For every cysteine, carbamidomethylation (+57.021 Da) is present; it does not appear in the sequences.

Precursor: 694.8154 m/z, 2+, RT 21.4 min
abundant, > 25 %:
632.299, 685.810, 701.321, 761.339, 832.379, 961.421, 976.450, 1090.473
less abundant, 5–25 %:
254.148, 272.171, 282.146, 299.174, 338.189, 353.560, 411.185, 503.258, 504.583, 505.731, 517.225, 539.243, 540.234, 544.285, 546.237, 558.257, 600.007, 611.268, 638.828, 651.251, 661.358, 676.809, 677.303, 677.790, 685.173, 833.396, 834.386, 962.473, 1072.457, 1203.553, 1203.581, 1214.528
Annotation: -
Putative peptide: no peptide assigned

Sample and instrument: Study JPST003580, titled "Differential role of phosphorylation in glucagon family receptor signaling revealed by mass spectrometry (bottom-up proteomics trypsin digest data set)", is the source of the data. Sample organism: Homo sapiens. Sample conditions: strain: FreeStyle 293-F; material: cells; treatment: vehicle (DMSO); time: 10 min. The protein sample was treated with trypsin for digestion.